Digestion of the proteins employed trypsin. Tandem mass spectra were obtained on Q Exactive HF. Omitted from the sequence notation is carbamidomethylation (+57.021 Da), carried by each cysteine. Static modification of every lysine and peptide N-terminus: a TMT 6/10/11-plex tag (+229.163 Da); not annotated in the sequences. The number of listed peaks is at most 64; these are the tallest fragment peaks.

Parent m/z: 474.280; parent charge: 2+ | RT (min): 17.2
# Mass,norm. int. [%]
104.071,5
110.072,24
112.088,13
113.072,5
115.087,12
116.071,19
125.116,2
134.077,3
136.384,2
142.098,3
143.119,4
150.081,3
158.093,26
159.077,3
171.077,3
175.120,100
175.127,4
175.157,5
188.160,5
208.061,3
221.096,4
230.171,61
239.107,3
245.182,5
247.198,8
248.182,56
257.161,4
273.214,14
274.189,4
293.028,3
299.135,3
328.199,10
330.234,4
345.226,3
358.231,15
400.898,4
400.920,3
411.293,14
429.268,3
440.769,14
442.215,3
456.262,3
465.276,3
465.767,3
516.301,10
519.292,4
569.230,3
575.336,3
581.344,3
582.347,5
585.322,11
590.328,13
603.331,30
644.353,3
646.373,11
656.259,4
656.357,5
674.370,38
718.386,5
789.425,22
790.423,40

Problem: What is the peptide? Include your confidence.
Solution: {"QASSAVR": "98%"}

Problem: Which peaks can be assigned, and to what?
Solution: {"y_1": 175.120, "tag ion": 230.171, "b_5": 674.370, "b_4": 603.331, "y_1-NH3": 158.093, "b_1": 358.231, "y_6": 590.328, "R-NH3 immonium": 112.088, "a_5": 646.373, "b_4-H2O": 585.322, "b_3": 516.301, "y_3-NH3": 328.199, "b_5-H2O": 656.357, "y_2-NH3": 257.161, "a_1": 330.234, "y_5": 519.292, "y_2": 274.189, "b_2": 429.268, "precursor-H2O²⁺": 465.276, "a_4": 575.336, "y_3": 345.226, "precursor-NH3²⁺": 465.767, "int AS": 159.077}

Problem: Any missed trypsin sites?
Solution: None present.